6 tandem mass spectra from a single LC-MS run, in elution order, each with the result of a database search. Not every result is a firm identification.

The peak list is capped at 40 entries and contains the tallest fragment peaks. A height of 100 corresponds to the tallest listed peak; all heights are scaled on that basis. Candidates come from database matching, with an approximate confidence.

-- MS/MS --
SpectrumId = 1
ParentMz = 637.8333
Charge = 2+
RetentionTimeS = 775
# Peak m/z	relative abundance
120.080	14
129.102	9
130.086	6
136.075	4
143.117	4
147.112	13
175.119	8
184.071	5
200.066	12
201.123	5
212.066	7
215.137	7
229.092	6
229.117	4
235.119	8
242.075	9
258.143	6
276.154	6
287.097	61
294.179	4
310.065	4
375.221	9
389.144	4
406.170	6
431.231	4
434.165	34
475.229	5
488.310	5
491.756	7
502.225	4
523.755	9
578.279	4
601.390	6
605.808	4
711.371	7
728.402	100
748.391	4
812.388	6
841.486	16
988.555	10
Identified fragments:
147.112  y1 +K
276.154  y2 +E
375.221  y3 +V
488.310  y4 +I
601.390  y5 +L
229.092  b2 +NN
129.102  y1-H2O
130.086  y1-NH3
258.143  y2-H2O
212.066  b2-NH3
Sequence: NNDTDLLIVEK as its M+1 isotope (very likely, 90%)

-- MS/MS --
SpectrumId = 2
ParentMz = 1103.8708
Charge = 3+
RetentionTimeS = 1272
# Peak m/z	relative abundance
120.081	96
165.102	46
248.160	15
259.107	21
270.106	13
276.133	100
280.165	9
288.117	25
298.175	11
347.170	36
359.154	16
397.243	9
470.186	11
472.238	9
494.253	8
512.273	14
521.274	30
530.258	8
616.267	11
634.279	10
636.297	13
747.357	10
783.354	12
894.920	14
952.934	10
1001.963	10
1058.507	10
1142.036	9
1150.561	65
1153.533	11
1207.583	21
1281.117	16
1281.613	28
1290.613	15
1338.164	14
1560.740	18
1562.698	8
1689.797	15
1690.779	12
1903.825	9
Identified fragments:
248.160  y2 +TK
521.274  y4 +C(+57.02)I
636.297  y5 +D
1153.533  y9
1290.613  y10 +H
1560.740  y14
1689.797  y15 +E
894.920  y16++ +V
1001.963  y18++ +VD
1058.507  y19++ +L
1150.561  y21++ +PS
1207.583  y22++ +N
1281.117  y23++ +F
276.133  b2 +FQ
347.170  b3 +A
634.279  b6 +SEA
747.357  b7 +L
1142.036  y21-NH3++
259.107  b2-NH3
616.267  b6-H2O
270.106  internal-ASE-H2O
280.165  internal-PSL-H2O
288.117  internal-ASE
298.175  internal-PSL
359.154  internal-ASEA
397.243  internal-PSLV
512.273  internal-PSLVD
120.081  F immonium
1281.613  y23++ isotope
Sequence: FQASEALFNPSLVDVEGGGVHEQLFDC(+57.02)ITK as its M+2 isotope (near certain, 99%)

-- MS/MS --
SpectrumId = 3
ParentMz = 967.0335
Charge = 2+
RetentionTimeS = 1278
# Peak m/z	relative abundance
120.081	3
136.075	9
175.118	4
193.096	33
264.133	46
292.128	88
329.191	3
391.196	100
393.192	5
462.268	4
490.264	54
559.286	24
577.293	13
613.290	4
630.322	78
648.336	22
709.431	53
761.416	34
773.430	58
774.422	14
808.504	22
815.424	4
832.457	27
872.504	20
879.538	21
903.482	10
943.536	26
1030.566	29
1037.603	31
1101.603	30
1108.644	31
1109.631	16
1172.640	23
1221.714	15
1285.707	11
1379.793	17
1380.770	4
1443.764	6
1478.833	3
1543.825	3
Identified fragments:
175.118  y1 +R
393.192  y3 +M(+15.99)A
773.430  y7
872.504  y8 +V
943.536  y9 +A
1030.566  y10 +S
1101.603  y11 +A
1172.640  y12 +A
292.128  b2 +(+57.02)-YA
391.196  b3 +V
490.264  b4 +V
577.293  b5 +S
648.336  b6 +A
761.416  b7 +L
832.457  b8 +A
903.482  b9 +A
329.191  y3-CH4SO
709.431  y7-CH4SO
808.504  y8-CH4SO
879.538  y9-CH4SO
1037.603  y11-CH4SO
1108.644  y12-CH4SO
1379.793  y15-CH4SO
559.286  b5-H2O
630.322  b6-H2O
193.096  a1
264.133  a2
462.268  a4
136.075  Y immonium
Sequence: (+57.02)-YAVVSALAASAVPALVM(+15.99)AR (likely, 75%)

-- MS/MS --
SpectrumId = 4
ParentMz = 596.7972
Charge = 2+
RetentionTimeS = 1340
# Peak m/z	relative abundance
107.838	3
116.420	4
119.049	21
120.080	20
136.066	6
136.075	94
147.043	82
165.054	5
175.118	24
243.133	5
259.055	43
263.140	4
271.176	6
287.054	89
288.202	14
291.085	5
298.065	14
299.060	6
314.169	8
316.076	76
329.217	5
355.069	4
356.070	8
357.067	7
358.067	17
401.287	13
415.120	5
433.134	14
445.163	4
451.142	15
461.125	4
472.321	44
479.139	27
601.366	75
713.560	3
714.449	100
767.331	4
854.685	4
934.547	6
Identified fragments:
175.118  y1 +R
288.202  y2 +L
401.287  y3 +I
472.321  y4 +A
601.366  y5 +E
714.449  y6 +L
259.055  b2 +(+27.99)-DD
316.076  b3 +G
479.139  b4 +Y
271.176  y2-NH3
298.065  b3-H2O
461.125  b4-H2O
451.142  a4
243.133  internal-LE
314.169  internal-LEA
136.075  Y immonium
Sequence: (+27.99)-DDGYLEAILR (likely, 80%)

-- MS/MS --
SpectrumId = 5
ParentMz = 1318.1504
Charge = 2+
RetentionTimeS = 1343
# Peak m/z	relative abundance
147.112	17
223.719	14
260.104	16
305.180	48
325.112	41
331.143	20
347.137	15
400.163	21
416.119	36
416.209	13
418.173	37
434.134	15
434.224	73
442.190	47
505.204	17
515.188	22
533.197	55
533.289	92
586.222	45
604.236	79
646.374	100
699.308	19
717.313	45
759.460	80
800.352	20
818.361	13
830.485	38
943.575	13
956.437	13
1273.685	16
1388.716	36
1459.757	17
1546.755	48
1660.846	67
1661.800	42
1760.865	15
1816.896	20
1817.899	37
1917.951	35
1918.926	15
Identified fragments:
147.112  y1 +K
305.180  y3 +SA
434.224  y4 +E
533.289  y5 +V
646.374  y6 +L
759.460  y7 +L
830.485  y8 +A
943.575  y9 +L
1273.685  y12 +SNE
1388.716  y13 +D
1459.757  y14 +A
1546.755  y15 +S
1660.846  y16 +N
1816.896  y18 +GV
1917.951  y19 +T
434.134  b4
533.197  b5 +V
604.236  b6 +A
717.313  b7 +L
818.361  b8 +T
416.209  y4-H2O
416.119  b4-H2O
515.188  b5-H2O
586.222  b6-H2O
699.308  b7-H2O
800.352  b8-H2O
956.437  b10-H2O
505.204  a5
260.104  internal-C(+57.02)V
331.143  internal-C(+57.02)VA
347.137  internal-SC(+57.02)V
418.173  internal-ASC(+57.02)V
1817.899  y18 isotope
Sequence: N(+0.98)ASC(+57.02)VALTGVNSADSNELALLVESAK as its M+1 isotope (very likely, 90%)

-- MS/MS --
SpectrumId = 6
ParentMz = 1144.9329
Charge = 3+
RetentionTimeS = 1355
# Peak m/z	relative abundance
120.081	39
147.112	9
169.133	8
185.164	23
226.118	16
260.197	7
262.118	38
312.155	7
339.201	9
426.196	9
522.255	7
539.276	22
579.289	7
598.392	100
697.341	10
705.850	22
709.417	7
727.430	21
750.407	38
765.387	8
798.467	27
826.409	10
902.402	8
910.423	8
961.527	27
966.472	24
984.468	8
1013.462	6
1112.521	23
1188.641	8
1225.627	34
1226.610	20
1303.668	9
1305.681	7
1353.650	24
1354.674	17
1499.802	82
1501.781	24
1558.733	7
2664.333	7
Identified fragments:
147.112  y1 +K
260.197  y2 +I
598.392  y5 +PQI
727.430  y6 +E
798.467  y7 +A
961.527  y8 +Y
1188.641  y10 +NL
1303.668  y11 +D
1499.802  y13 +PV
750.407  y13++
826.409  b7
984.468  b9 +AS
1112.521  b10 +Q
1225.627  b11 +I
1353.650  b12 +Q
705.850  b13++ +G
966.472  b17++
709.417  y6-H2O
697.341  b13-NH3++
1226.610  b22-H2O++
185.164  a2
226.118  internal-PQ
262.118  internal-FN
312.155  internal-PVD
339.201  internal-PQI
426.196  internal-PVDN
539.276  internal-PVDNL
120.081  F immonium
Sequence: VITM(+15.99)DLHASQIQGFFNIPVDNLYAEPQIIK as its M+2 isotope (very likely, 90%)

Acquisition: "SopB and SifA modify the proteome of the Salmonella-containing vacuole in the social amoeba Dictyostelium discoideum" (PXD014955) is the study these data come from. Organisms in this study: Dictyostelium discoideum and Salmonella enterica subsp. enterica serovar Typhimurium str. 14028S. Sample conditions: fraction: gel slice 7. Protease: trypsin. Instrument: Q Exactive, HCD.